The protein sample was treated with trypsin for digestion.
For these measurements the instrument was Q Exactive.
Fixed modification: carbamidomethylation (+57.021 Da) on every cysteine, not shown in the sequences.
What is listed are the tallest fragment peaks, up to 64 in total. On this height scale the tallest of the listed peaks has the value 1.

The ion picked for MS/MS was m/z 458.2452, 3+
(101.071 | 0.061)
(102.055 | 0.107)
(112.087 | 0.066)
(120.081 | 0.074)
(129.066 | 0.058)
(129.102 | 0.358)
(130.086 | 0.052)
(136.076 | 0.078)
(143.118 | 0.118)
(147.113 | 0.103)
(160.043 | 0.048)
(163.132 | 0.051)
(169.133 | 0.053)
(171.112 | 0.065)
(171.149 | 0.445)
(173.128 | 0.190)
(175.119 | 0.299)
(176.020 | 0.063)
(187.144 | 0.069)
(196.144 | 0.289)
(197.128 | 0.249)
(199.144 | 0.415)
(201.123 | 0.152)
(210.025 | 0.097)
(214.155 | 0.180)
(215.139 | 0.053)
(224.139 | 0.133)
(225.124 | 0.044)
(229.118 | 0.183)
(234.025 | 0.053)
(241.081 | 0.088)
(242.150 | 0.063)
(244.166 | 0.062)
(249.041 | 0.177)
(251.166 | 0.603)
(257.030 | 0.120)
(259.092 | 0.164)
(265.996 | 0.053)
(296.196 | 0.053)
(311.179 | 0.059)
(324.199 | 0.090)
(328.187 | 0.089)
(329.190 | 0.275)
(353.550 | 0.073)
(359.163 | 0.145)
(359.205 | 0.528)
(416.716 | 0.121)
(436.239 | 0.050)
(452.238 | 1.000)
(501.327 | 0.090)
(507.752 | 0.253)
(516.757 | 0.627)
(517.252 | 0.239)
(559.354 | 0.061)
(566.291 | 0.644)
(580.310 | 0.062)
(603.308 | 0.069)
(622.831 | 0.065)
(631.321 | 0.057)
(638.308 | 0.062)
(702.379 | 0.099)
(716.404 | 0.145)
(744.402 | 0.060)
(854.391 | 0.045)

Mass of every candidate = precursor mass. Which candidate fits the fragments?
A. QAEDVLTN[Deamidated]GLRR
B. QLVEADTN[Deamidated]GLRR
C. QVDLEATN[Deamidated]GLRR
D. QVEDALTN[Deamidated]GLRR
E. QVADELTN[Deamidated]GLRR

B, peptide QLVEADTN[Deamidated]GLRR. The counts of b and y ions that match are 5 for A, 10 for B, 5 for C, 5 for D and 5 for E.

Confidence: confident, 98%
Fragment matches: y1 = 175.119 | y4 = 501.327 | y4++ = 251.166 | y6++ = 359.205 | y7++ = 416.716 | y8++ = 452.238 | y9++ = 516.757 | y10++ = 566.291 | y11++ = 622.831 | b2 = 242.150 | y9-H2O++ = 507.752 | b2-H2O = 224.139 | b2-NH3 = 225.124 | b6-H2O = 638.308 | b8-H2O = 854.391 | a1 = 101.071 | a2 = 214.155 | int. GL-CO = 143.118 | int. GL = 171.112 | int. VE-CO = 201.123 | int. VE = 229.118 | imm(E) = 102.055 | imm(R-NH3) = 112.087